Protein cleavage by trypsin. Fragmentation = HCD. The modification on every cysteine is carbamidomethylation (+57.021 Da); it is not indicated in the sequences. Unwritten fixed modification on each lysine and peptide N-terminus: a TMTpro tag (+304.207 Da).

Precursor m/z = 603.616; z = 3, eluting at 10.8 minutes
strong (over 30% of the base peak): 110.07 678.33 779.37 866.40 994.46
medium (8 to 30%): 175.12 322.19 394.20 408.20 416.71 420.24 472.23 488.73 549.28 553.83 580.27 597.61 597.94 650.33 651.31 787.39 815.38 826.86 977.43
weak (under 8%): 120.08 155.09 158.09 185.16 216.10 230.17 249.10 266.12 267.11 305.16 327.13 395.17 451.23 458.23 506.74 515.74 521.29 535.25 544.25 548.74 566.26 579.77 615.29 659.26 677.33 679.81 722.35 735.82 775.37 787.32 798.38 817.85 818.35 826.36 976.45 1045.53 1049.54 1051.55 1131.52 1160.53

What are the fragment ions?
y1 175.12; y2 322.19; y3 451.23; y4 580.27; y5 651.31; y6 722.35; y7 779.37; y8 866.40; y9 994.46; y10 1131.52; y10^2 566.26; b1 420.24; b2 549.28; b3 678.33; b4 815.38; b4^2 408.20; b5^2 472.23; b6^2 515.74; b7^2 544.25; b8^2 579.77; b9^2 615.29; b10^2 679.81; y1-NH3 158.09; y2-NH3 305.16; y9-H2O 976.45; y9-NH3 977.43; y9-H2O^2 488.73; b6-H2O^2 506.74; b7-H2O^2 535.25; b11-NH3^2 735.82; a2 521.29; a3 650.33; a4 787.39; prec-H2O^3 597.61; prec-NH3^3 597.94; int(QS) 216.10; int(EH-H2O) 249.10; int(HQ) 266.12; int(EH) 267.11; int(EHQ) 395.17; imm(H) 110.07; imm(F) 120.08

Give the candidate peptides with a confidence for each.
DEEHQSGAAEEFR
Match confidence: confident

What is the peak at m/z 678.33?
The identity of the m/z 678.33 peak is b3: the first 3 residues (DEE), charge 1+.

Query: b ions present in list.
b1, b2, b3, b4, b5, b6, b7, b8, b9 and b10.

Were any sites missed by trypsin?
None were missed.